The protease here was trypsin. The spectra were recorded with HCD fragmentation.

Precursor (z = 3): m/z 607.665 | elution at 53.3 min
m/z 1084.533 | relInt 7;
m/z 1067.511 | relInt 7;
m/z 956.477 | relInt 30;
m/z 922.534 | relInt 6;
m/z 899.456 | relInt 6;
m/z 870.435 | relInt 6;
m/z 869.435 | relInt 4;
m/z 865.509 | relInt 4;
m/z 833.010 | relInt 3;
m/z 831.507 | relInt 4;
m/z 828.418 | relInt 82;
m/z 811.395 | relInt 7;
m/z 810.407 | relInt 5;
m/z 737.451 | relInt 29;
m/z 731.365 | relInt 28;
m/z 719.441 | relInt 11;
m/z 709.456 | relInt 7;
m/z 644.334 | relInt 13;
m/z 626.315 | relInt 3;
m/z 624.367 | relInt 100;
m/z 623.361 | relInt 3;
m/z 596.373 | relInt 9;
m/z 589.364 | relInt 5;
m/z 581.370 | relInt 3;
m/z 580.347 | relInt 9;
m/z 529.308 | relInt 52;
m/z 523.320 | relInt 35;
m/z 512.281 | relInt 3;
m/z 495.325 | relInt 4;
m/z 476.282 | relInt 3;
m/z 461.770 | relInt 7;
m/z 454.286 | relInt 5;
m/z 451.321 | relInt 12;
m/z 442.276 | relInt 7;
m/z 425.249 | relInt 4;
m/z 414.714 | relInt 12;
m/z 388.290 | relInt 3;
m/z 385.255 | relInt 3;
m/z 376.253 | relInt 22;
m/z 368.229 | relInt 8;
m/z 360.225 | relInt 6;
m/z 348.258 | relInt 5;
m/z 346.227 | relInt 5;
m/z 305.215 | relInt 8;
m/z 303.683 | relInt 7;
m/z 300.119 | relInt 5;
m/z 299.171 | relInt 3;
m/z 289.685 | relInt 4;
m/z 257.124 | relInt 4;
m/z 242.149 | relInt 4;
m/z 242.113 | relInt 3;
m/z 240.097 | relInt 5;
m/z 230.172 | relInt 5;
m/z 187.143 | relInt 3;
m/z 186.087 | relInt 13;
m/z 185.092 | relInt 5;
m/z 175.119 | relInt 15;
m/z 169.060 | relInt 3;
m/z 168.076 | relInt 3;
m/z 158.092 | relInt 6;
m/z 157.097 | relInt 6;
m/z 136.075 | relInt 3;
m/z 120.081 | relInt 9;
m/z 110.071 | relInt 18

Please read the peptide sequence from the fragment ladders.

Given a precursor m/z of 607.665 and a charge of 3+, the neutral mass equals 1819.973 Da.

The y-ion series, read from the C-terminus, with a start of 19.018 (water plus a proton):
y1 175.119: +156.101 = R
y3 385.255: +210.136 = a gap (could be L/I + P, in either order)
y4 442.276: +57.021 = G
y5 529.308: +87.032 = S
y6 644.334: +115.026 = D
y7 731.365: +87.031 = S
y8 828.418: +97.053 = P
y9 899.456: +71.038 = A
y10 956.477: +57.021 = G
y11 1084.533: +128.056 = Q
Interval from the last y ion to the full peptide (MH+): 736.45 = an unassigned stretch

Reading from the N-terminal end, the b series starts at a proton (1.007):
b1 376.253: +375.246 = A with the terminal +304.21
b2 523.320: +147.067 = F
b3 624.367: +101.047 = T
b4 737.451: +113.084 = L/I
b5 865.509: +128.058 = Q
b6 922.534: +57.025 = G

Reading, N- to C-terminus: (tmtpro)-AFTLQGAPSDSG<210.136>R (unresolved stretches are given as masses). Mass does not tell L from I, so L stands for either.

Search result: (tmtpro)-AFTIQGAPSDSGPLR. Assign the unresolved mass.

210.136 Da is PL, whose residues add up to 210.137.
Whole peptide: calculated 1819.975 Da, measured 1819.973.

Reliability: near certain, 99%
Fragment annotation:
m/z 120.081: immonium F
m/z 157.097: internal PS-CO
m/z 158.092: y1-NH3
m/z 175.119: y1
m/z 185.092: internal PS
m/z 186.087: internal QG
m/z 242.113: internal SGP
m/z 242.149: internal IQ
m/z 257.124: internal QGA
m/z 299.171: internal IQG
m/z 300.119: internal PSD
m/z 305.215: cleaved tag
m/z 348.258: a1
m/z 368.229: y3-NH3
m/z 376.253: b1
m/z 385.255: y3
m/z 414.714: y8++
m/z 425.249: y4-NH3
m/z 442.276: y4
m/z 495.325: a2
m/z 512.281: y5-NH3
m/z 523.320: b2
m/z 529.308: y5
m/z 596.373: a3
m/z 624.367: b3
m/z 644.334: y6
m/z 709.456: a4
m/z 719.441: b4-H2O
m/z 731.365: y7
m/z 737.451: b4
m/z 810.407: y8-H2O
m/z 811.395: y8-NH3
m/z 828.418: y8
m/z 865.509: b5
m/z 899.456: y9
m/z 922.534: b6
m/z 956.477: y10
m/z 1067.511: y11-NH3
m/z 1084.533: y11